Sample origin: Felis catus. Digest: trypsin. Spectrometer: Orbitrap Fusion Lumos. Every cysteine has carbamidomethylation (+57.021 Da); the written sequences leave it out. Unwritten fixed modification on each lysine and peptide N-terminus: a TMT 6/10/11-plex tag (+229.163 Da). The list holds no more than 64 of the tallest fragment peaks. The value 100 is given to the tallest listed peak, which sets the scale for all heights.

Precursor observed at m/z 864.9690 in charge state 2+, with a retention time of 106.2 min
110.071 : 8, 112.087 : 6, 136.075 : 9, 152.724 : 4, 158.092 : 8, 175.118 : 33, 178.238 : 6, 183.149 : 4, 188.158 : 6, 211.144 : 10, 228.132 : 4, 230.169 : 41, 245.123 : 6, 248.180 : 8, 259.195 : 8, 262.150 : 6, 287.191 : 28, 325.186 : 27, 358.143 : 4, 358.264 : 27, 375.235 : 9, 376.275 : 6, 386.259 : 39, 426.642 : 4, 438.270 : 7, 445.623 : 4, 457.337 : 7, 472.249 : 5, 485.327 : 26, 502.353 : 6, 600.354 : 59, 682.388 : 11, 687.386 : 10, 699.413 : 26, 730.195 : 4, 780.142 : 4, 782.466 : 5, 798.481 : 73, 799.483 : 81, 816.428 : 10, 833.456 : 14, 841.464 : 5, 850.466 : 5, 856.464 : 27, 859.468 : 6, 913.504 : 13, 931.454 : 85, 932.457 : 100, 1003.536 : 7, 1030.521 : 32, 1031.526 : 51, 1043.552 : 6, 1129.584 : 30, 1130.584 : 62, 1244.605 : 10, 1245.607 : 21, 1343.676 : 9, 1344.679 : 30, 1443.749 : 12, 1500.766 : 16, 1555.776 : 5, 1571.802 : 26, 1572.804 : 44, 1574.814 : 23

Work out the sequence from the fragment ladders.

The precursor appears at m/z 864.9690 with charge 2+; its neutral mass is 1727.923 Da.

Reading from the C-terminal end, the y series starts at water plus a proton (19.018):
y1 175.118: +156.100 = R
y2 262.150: +87.032 = S
y3 375.235: +113.085 = L/I
y? 699.413: +324.178 = a gap that this step does not resolve
y? 798.481: +99.068 = V
y? 913.504: +115.023 = D
y? 1129.584: +216.080 = a mass that would fit D + T, or E + S
y? 1244.605: +115.021 = D
y? 1343.676: +99.071 = V
Between the last y ion and the whole peptide (MH+): 385.25 = a mass that would fit R, or G + V, after taking off the terminal +229.16

b series from the N-terminal end, starting value H+ (1.007):
b1 287.191: +286.184 = G with the terminal +229.16
b2 386.259: +99.068 = V
b3 485.327: +99.068 = V
b4 600.354: +115.027 = D
b5 687.386: +87.032 = S
b6 816.428: +129.042 = E
b7 931.454: +115.026 = D
b8 1030.521: +99.067 = V

Reading, N- to C-terminus: GVVDSEDV<gap 324.178>LSR (unresolved stretches are given as masses). Mass does not tell L from I, so L stands for either.

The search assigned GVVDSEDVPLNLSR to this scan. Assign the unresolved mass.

PLN weighs 324.180, for the gap of 324.178.
Peptide mass: 1727.926 Da (calculated).

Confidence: high
Peak identities: 175.118 [y1]; 262.150 [y2]; 375.235 [y3]; 699.413 [y6]; 798.481 [y7]; 913.504 [y8]; 1129.584 [y10]; 1244.605 [y11]; 1343.676 [y12]; 287.191 [b1]; 386.259 [b2]; 485.327 [b3]; 600.354 [b4]; 687.386 [b5]; 816.428 [b6]; 931.454 [b7]; 1030.521 [b8]; 158.092 [y1-17]; 245.123 [y2-17]; 472.249 [y4-17]; 682.388 [y6-17]; 259.195 [a1]; 358.264 [a2]; 457.337 [a3]; 183.149 [PL-28 internal]; 211.144 [PL internal]; 228.132 [LN internal]; 325.186 [PLN internal]; 438.270 [PLNL internal]; 112.087 [immonium R-17]; 230.169 [tag ion]; 932.457 [b7 M+1]